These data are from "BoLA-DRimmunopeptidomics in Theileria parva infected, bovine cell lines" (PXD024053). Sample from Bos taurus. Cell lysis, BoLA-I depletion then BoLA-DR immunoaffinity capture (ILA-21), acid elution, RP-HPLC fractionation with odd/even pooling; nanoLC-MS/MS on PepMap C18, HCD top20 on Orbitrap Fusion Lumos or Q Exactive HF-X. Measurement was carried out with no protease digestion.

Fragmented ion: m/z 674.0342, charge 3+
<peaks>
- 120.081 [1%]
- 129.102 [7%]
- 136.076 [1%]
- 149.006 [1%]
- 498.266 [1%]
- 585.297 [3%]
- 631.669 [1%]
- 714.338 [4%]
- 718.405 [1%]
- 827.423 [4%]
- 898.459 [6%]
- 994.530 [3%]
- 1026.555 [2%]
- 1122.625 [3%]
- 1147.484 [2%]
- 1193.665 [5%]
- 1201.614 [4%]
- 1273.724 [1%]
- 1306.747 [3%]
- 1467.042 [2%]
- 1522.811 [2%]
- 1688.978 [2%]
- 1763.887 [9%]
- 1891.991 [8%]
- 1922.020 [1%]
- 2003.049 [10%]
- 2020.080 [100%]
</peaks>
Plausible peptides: {"KKELNYFAKALESPERP": "firm"}
Modifications: none
Chemical formula: C92H146N24O27
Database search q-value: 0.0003
Fragment annotation: 120.081 [Imm-F] | 129.102 [b2++] | 136.076 [Imm-Y] | 498.266 [y4] | 585.297 [y5] | 714.338 [y6] | 718.405 [b12++] | 827.423 [y7] | 898.459 [y8] | 994.530 [b8] | 1026.555 [y9] | 1122.625 [b9] | 1193.665 [b10] | 1306.747 [b11] | 1522.811 [b13] | 1763.887 [y15] | 1891.991 [y16] | 2020.080 [p]